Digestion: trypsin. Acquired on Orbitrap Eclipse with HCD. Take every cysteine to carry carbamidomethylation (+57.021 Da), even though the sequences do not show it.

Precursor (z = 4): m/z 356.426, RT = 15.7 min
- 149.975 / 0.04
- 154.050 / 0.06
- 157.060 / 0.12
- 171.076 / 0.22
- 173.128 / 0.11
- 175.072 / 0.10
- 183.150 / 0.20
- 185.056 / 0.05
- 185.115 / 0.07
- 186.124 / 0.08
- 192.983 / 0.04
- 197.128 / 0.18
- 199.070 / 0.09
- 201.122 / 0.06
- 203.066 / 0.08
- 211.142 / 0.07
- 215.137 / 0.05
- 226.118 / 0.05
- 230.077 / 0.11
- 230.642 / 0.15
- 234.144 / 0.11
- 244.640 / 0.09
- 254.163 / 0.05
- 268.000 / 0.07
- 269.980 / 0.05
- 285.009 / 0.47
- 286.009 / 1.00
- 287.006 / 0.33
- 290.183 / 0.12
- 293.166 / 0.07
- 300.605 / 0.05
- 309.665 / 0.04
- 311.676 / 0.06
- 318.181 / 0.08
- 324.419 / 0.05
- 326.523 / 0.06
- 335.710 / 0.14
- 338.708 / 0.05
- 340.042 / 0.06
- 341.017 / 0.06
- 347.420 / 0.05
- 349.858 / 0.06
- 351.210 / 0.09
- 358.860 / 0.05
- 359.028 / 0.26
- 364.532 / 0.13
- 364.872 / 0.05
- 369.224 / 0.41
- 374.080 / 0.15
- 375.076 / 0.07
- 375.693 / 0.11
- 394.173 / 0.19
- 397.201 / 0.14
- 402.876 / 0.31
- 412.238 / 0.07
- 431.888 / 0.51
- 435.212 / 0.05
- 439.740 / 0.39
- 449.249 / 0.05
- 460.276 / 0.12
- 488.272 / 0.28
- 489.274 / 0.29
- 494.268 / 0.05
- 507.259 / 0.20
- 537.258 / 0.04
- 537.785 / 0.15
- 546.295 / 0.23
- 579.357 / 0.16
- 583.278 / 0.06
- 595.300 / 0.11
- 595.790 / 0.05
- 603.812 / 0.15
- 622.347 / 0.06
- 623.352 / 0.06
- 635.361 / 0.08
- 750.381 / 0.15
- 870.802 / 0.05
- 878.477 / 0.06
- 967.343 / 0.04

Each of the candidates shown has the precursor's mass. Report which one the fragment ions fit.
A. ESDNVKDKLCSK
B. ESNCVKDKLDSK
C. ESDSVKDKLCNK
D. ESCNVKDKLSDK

A

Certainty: 99%
Fragment annotation:
- b2-H2O+, 199.070
- y2+, 234.144
- y5-NH3++, 309.665
- y5++, 318.181
- y8+++, 326.523
- y9+++, 364.532
- y6++, 375.693
- y3+, 394.173
- y10+++, 402.876
- y11+++, 431.888
- y7++, 439.740
- y8++, 489.274
- y4+, 507.259
- y9-NH3++, 537.785
- y9++, 546.295
- y10-NH3++, 595.300
- y10++, 603.812
- y5+, 635.361
- y6+, 750.381
- y7+, 878.477